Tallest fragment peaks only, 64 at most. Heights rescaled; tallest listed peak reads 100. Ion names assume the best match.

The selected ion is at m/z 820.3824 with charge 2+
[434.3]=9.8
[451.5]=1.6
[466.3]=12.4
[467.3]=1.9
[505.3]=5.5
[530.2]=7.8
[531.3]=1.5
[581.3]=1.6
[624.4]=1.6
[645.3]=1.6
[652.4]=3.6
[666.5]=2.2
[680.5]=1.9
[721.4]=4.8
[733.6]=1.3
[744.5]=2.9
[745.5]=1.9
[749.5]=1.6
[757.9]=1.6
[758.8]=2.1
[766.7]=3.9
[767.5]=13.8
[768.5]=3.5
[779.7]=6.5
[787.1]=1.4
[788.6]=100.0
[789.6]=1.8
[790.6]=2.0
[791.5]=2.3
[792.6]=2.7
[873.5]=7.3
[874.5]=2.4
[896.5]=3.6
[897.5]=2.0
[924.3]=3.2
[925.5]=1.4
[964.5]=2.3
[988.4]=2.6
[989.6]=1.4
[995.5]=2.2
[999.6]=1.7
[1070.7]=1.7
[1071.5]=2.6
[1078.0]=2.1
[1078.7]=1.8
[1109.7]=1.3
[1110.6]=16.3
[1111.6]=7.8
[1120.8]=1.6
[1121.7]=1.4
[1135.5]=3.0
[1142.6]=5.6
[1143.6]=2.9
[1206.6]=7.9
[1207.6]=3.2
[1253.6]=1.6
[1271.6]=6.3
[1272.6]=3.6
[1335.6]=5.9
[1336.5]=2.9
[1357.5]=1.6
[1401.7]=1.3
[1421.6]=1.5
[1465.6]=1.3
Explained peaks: [(434.3, "b1+"), (505.3, "b2+"), (530.2, "y4+"), (531.3, "y4+ iso1"), (652.4, "b3+"), (744.5, "y6+"), (767.5, "b4+"), (768.5, "b4+ iso1"), (873.5, "y7+"), (874.5, "y7+ iso1"), (896.5, "b5+"), (897.5, "b5+ iso1"), (988.4, "y8+"), (989.6, "y8+ iso1"), (995.5, "b6+"), (1110.6, "b7+"), (1111.6, "b7+ iso1"), (1135.5, "y9+"), (1206.6, "y10+"), (1207.6, "y10+ iso1")]
Likeliest peptide: [iTRAQ8plex]-EAFDEVDM[Oxidation]AHR
Est. probability: 0.99
Mods: an iTRAQ 8-plex tag on the N-terminus and oxidation on M8
Calculated monoisotopic mass: 1638.7615 Da
Precursor mass error: -6.8 ppm
Bonds covered: 7 of 10
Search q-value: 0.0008
From protein: ADP-ribosylhydrolase ARH3 (Adprs, F7FP45)

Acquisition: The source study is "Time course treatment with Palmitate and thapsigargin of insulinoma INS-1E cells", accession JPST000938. This one is from Rattus rattus. The sample: material: INS-1E insulinoma cells; strain: INS-1E. Protein cleavage by trypsin. Fragmentation was carried out by CID, with LTQ Orbitrap Velos as the instrument. Fragment m/z values are accurate only to about 0.5.